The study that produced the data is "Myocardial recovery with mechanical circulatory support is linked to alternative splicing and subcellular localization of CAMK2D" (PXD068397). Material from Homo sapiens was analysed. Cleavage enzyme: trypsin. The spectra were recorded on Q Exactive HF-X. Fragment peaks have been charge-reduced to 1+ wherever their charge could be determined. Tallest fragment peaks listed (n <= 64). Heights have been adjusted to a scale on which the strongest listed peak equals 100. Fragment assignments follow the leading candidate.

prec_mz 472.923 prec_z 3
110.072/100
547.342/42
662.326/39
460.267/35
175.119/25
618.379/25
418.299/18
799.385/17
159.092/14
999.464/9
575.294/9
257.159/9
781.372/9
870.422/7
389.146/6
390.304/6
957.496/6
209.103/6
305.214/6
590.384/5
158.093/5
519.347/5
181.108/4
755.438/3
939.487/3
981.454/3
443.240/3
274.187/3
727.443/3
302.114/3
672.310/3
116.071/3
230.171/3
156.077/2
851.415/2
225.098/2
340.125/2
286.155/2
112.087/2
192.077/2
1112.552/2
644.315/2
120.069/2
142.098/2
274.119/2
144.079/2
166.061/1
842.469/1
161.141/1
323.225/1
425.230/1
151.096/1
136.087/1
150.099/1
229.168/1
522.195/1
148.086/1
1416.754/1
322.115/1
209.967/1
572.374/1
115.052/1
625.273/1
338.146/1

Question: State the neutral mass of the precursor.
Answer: 1415.747 Da, the result of (m/z minus 1.00728) times 3.

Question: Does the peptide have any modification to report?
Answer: Yes. To be listed: a TMTpro tag on the N-terminus.

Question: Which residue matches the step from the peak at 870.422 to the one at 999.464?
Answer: A gap of 129.042 fits glutamate (E), residue mass 129.043.

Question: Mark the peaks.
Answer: y1 175.119 | y2 274.187 | y3 460.267 | y4 575.294 | y5 662.326 | y6 799.385 | y7 870.422 | y8 999.464 | b1 418.299 | b2 547.342 | b3 618.379 | b4 755.438 | b5 842.469 | b6 957.496 | y1-NH3 158.093 | y2-NH3 257.159 | y3-NH3 443.240 | y5-H2O 644.315 | y6-H2O 781.372 | y8-H2O 981.454 | b6-H2O 939.487 | a1 390.304 | a2 519.347 | a3 590.384 | a4 727.443 | precursor 1416.754 | internal AH-CO 181.108 | internal AH 209.103 | internal HS 225.098 | internal DW-CO 274.119 | internal WV 286.155 | internal DW 302.114 | internal HSD-H2O 322.115 | internal EAH 338.146 | internal HSD 340.125 | internal SDW 389.146 | immonium H 110.072 | immonium R-NH3 112.087 | immonium W 159.092 | cleaved tag 305.214

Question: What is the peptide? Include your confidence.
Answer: {"(+304.21)-LEAHSDWVR": "99%"}

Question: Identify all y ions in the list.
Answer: y1, y2, y3, y4, y5, y6, y7 and y8.